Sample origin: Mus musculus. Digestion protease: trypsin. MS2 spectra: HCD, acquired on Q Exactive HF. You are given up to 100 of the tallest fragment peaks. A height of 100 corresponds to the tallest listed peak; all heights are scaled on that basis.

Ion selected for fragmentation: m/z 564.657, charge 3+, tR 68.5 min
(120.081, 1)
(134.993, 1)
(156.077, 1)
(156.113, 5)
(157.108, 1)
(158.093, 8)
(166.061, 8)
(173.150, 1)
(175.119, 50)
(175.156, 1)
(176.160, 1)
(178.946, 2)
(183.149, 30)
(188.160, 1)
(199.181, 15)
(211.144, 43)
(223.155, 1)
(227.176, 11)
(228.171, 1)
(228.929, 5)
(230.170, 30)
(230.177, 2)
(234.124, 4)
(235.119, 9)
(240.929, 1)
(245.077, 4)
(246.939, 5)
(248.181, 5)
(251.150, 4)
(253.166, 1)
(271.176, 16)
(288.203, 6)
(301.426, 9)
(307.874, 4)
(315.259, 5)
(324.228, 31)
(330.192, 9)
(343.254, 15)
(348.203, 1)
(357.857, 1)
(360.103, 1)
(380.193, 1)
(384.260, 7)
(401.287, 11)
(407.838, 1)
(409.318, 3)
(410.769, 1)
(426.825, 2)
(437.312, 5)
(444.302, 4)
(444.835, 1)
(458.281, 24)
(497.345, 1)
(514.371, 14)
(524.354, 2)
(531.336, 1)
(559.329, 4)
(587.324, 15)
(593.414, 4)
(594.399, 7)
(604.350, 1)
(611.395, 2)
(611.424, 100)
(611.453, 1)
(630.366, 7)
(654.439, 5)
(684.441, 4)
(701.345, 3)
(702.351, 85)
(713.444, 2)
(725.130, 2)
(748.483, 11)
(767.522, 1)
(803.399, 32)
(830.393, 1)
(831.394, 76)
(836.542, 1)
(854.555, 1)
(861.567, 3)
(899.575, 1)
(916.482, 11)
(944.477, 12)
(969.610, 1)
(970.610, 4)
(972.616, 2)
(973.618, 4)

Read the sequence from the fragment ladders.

The precursor, m/z 564.657 with charge state 3+, has neutral mass 1690.949 Da.

Starting from water plus a proton (19.018), the y series reads from the C-terminus:
y1 175.119: +156.101 = R
y2 288.203: +113.084 = L/I
y3 401.287: +113.084 = L/I
y4 514.371: +113.084 = L/I
y5 611.424: +97.053 = P
y6 748.483: +137.059 = H
y7 861.567: +113.084 = L/I
Delta (MH+ - last y): 830.39 = a gap of unknown composition

The b series is read from the N-terminus and starts from a proton (1.007):
b1 343.254: +342.247 = L/I with the terminal +229.16
b2 458.281: +115.027 = D
b3 587.324: +129.043 = E
b4 702.351: +115.027 = D
b5 831.394: +129.043 = E
b6 944.477: +113.083 = L/I

The peptide comes out as [+229.1629]-LDEDEIHPLLIR, calculated mass 1690.946 Da. The ladders do not distinguish L from I.

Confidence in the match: secure, 99%
Annotation: 611.424 y5, 702.351 b4, 831.394 b5, 175.119 y1, 211.144 PL internal, 803.399 a5, 324.228 PLL internal, 183.149 PL-CO internal, 230.170 tag ion, 458.281 b2, 271.176 y2-NH3, 343.254 b1, 199.181 LL-CO internal, 587.324 b3, 514.371 y4, 944.477 b6, 227.176 LL internal, 748.483 y6, 916.482 a6, 401.287 y3, 235.119 HP internal, 158.093 y1-NH3, 384.260 y3-NH3, 594.399 y5-NH3, 288.203 y2, 315.259 a1, 437.312 PLLI internal, 245.077 DE internal, 559.329 a3, 251.150 IH internal, 861.567 y7, 497.345 y4-NH3, 223.155 IH-CO internal, 380.193 EIH internal, 157.108 y1-H2O, 348.203 IHP internal, 360.103 DED internal